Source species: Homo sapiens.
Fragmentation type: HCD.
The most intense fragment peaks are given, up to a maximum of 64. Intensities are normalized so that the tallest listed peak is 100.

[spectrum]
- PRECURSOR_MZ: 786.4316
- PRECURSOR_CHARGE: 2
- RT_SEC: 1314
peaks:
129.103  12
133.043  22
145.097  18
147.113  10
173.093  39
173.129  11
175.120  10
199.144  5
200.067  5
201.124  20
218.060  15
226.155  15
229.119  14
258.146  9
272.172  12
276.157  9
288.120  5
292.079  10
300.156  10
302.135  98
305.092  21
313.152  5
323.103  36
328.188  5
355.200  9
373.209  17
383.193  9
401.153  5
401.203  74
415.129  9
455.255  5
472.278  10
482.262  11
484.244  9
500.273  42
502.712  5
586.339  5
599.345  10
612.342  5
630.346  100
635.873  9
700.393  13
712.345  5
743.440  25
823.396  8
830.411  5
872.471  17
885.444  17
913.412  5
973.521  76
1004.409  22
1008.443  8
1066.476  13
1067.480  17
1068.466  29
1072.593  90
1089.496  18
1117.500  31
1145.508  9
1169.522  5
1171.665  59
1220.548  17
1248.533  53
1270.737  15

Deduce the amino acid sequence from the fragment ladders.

Neutral mass 1570.849 Da (precursor m/z 786.4316, 2+).

Beginning at water plus a proton (19.018), read the y ions from the C-terminus:
y1 147.113: +128.095 = K
y2 276.157: +129.044 = E
y 630.346: +354.189 = an unassigned stretch
y 743.440: +113.094 = L/I
y 872.471: +129.031 = E
y 973.521: +101.050 = T
y 1072.593: +99.072 = V
y 1171.665: +99.072 = V
y 1270.737: +99.072 = V
Gap between the last y ion and the whole peptide (MH+): 301.12 = a gap that fits D + W (order open)

The b-ion series, read from the N-terminus, with a start of 1.007 (one proton):
b2 173.093: +172.086 = a gap that fits A + T (order open)
b3 302.135: +129.042 = E
b4 401.203: +99.068 = V
b5 500.273: +99.070 = V
b6 599.345: +99.072 = V
b7 700.393: +101.048 = T

These steps get as far as [172.086 Da]EVVVTEL[354.189 Da]EK, leaving the gaps open. Any L could be I.

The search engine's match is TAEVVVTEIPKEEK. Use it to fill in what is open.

172.086 Da is TA, whose residues add up to 172.085.
354.189 Da is PKE, whose residues add up to 354.190.
The whole peptide comes to 1570.845 Da, against 1570.849 measured.

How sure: 0.99
Peak identities: 147.113 -> y1 +K, 276.157 -> y2 +E, 630.346 -> y5 +PKE, 743.440 -> y6 +I, 872.471 -> y7 +E, 973.521 -> y8 +T, 1072.593 -> y9 +V, 1171.665 -> y10 +V, 586.339 -> y10++, 1270.737 -> y11 +V, 635.873 -> y11++, 173.093 -> b2 +TA, 302.135 -> b3 +E, 401.203 -> b4 +V, 500.273 -> b5 +V, 599.345 -> b6 +V, 700.393 -> b7 +T, 129.103 -> y1-H2O, 258.146 -> y2-H2O, 612.342 -> y5-H2O, 383.193 -> b4-H2O, 482.262 -> b5-H2O, 145.097 -> a2, 373.209 -> a4, 472.278 -> a5, 173.129 -> int VT-CO, 199.144 -> int VV, 201.124 -> int VT, 226.155 -> int PK, 229.119 -> int EV, 300.156 -> int AEV, 328.188 -> int EVV, 355.200 -> int PKE, 484.244 -> int PKEE